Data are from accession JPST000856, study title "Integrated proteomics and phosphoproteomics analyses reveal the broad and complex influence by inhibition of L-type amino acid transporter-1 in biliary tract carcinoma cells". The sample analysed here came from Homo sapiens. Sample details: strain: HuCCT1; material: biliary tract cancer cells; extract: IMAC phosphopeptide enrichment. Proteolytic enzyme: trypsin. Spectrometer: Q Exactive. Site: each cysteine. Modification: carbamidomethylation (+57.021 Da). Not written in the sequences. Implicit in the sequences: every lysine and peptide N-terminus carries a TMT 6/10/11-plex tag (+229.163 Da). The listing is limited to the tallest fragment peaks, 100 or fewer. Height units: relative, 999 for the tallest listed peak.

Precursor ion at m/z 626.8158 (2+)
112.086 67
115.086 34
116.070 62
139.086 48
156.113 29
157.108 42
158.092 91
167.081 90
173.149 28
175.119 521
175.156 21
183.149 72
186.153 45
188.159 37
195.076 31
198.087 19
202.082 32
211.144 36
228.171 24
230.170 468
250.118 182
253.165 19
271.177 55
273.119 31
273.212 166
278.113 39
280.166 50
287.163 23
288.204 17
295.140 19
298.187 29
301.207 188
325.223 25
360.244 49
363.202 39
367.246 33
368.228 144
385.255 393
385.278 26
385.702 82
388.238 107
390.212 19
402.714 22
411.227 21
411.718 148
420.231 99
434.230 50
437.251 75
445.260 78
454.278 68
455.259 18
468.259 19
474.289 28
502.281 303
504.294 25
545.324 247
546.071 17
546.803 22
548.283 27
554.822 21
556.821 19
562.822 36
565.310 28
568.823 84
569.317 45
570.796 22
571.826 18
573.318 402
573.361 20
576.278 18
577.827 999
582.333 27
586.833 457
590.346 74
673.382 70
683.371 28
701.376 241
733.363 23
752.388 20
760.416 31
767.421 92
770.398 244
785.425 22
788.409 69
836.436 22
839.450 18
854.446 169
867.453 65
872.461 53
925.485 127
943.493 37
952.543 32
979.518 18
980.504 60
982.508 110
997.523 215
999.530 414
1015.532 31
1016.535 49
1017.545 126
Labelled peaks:
y1: 175.12
y2: 288.20
y3: 385.26
b1: 301.21
b2: 388.24
b3: 445.26
b4: 502.28
b5: 573.32
b6: 701.38
y1-H2O: 157.11
y1-NH3: 158.09
y2-NH3: 271.18
y3-H2O: 367.25
y3-NH3: 368.23
y4-H3PO4: 454.28
y5-H3PO4: 582.33
y8-H3PO4: 767.42
y9-H3PO4: 854.45
b6-H2O: 683.37
b7-H3PO4: 770.40
b8-H3PO4: 867.45
a1: 273.21
a2: 360.24
a4: 474.29
a5: 545.32
a6: 673.38
prec-H3PO4²⁺: 577.83
internal PL-CO: 183.15
internal SGG: 202.08
internal PL: 211.14
internal SGGA: 273.12
immonium R-NH3: 112.09
cleaved tag: 230.17
Peptide call: ASGGAQS(+79.97)PLR, probability 99%
PTMs: phosphorylation on S7
Calculated mass: 1251.6176 Da
Precursor error: -0.4 ppm
Source protein: Ankyrin repeat domain-containing protein 54 (ANKRD54, Q6NXT1)
Taxon: Homo sapiens
Observed mass: 1251.617 Da
Order not shown by the fragments: none